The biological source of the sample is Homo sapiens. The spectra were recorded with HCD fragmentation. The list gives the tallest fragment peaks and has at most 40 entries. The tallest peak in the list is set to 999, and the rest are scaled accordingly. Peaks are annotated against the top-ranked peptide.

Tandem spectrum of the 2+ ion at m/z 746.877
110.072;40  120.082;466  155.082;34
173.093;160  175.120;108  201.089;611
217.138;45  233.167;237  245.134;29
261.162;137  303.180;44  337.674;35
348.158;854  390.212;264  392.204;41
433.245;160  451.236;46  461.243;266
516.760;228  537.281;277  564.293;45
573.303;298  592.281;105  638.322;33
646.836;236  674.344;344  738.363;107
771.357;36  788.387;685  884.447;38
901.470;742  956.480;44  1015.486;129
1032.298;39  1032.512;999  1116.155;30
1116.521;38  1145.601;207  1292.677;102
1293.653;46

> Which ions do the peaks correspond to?
175.12: y1+ +R, 303.18: y2+ +Q, 390.21: y3+ +S, 537.28: y4+ +F, 674.34: y5+ +H, 788.39: y6+ +N, 901.47: y7+ +L, 451.24: y7++, 1032.51: y8+ +M, 516.76: y8++, 1145.60: y9+ +I, 573.30: y9++, 1292.68: y10+ +F, 646.84: y10++, 201.09: b2+ +AE, 348.16: b3+ +F, 461.24: b4+ +I, 592.28: b5+ +M, 956.48: b8+ +LNH, 771.36: y6-NH3+, 884.45: y7-NH3+, 1015.49: y8-NH3+, 564.29: y9-H2O++, 638.32: y10-NH3++, 173.09: a2+, 433.25: a4+, 738.36: parent-NH3++, 217.14: int. IM-CO, 233.17: int. FI-CO, 245.13: int. IM, 261.16: int. FI, 392.20: int. FIM, 110.07: imm H, 120.08: imm F

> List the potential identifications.
AEFIMLNHFSQR (high, 99%)

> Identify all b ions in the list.
b2, b3, b4, b5 and b8.

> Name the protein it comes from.
Zinc phosphodiesterase ELAC protein 2 (ELAC2, Q9BQ52), residues 717 to 728.

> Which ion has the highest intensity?
That's y8+ at m/z 1032.512, in other words the last 8 residues (MLNHFSQR), charge 1+.